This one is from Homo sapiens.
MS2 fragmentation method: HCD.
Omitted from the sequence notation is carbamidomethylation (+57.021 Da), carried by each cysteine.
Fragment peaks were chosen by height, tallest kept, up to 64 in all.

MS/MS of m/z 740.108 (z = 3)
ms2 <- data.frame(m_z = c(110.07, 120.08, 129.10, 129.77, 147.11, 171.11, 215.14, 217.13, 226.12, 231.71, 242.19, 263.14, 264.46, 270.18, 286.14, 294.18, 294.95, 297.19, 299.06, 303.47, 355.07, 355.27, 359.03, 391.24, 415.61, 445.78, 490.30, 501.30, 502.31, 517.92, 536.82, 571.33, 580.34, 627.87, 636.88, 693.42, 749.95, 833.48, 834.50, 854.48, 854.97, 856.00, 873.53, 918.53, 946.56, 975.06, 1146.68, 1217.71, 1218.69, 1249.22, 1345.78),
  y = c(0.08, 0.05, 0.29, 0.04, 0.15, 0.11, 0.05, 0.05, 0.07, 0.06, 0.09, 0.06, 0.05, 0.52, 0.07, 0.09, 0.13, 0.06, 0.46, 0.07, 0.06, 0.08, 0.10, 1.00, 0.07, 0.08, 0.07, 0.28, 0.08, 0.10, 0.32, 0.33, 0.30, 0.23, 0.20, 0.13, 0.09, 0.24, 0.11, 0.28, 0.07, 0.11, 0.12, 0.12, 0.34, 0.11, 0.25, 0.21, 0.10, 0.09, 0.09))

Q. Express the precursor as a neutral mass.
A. It is 2217.302 Da, since (m/z − 1.00728) × 3 gives that value.

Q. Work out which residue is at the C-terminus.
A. K = lysine.

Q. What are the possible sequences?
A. LGVLKPQHQASIILETVPFK
Assignment confidence: 0.99

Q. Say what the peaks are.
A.
110.07 H immonium
120.08 F immonium
129.10 y1-18
147.11 y1
171.11 b2
226.12 int(PQ)
242.19 a3
270.18 b3
294.18 y2
391.24 y3
490.30 y4
501.30 b9^2
536.82 b10^2
571.33 b11-18^2
580.34 b11^2
627.87 b12-18^2
636.88 b12^2
693.42 b13^2
749.95 b14^2
833.48 y7
854.48 y15^2
856.00 b16-18^2
873.53 b8
918.53 y16^2
946.56 y8
975.06 y17^2
1146.68 y10
1217.71 y11
1345.78 y12